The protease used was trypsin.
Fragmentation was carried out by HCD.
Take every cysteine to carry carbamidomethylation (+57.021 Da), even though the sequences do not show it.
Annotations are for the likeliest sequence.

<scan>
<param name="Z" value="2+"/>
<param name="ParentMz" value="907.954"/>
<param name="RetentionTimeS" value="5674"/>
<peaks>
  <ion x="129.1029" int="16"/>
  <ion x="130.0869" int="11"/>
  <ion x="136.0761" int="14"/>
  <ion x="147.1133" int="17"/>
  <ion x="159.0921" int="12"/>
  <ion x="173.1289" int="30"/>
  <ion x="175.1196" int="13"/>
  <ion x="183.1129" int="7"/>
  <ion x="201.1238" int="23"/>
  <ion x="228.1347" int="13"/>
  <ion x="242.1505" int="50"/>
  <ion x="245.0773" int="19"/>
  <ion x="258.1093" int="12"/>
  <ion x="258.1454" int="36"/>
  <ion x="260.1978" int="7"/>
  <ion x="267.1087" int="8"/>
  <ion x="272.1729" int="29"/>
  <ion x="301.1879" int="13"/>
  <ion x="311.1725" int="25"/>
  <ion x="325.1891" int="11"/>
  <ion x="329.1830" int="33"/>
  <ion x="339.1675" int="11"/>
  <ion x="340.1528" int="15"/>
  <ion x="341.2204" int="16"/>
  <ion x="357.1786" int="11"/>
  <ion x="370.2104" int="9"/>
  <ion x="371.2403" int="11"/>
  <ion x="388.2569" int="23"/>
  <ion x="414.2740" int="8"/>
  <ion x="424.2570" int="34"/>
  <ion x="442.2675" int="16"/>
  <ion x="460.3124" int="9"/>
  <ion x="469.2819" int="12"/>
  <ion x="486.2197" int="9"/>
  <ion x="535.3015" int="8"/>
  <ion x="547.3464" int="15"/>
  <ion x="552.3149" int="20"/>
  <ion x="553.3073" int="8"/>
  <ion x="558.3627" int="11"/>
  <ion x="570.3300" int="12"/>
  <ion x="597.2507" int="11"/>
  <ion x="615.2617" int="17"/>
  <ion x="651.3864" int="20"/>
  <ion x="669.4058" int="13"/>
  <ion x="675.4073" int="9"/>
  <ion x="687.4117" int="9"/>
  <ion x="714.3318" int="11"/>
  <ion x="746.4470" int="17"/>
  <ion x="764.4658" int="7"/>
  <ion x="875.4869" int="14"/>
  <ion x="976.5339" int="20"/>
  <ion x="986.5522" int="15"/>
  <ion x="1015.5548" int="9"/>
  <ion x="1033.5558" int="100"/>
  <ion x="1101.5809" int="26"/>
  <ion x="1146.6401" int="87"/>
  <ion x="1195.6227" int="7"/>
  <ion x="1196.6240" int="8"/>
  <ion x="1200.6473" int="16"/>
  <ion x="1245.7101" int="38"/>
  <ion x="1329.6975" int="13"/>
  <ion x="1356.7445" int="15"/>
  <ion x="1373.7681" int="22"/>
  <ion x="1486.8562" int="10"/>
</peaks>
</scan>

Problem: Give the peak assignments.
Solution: 147.11 y1 +K, 388.26 y3 +LQ, 558.36 y5 +AV, 687.41 y6 +E, 986.55 y9 +GEI, 1101.58 y10 +D, 1200.65 y11 +V, 1329.70 y12 +E, 245.08 b2 +ED, 486.22 b4 +LQ, 615.26 b5 +E, 714.33 b6 +V, 129.10 y1-H2O, 130.09 y1-NH3, 258.15 y2-NH3, 340.15 b3-H2O, 597.25 b5-H2O, 341.22 internal-VLQ, 357.18 internal-DLQ

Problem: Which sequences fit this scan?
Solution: EDLQEVDGEIEAVLQK
Confidence: near certain, 99%
Other contenders: -

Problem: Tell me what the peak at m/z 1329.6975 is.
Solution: What appears at m/z 1329.6975 is y12, namely the last 12 residues (EVDGEIEAVLQK), charge 1+.

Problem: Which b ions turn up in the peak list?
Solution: b2, b4, b5 and b6.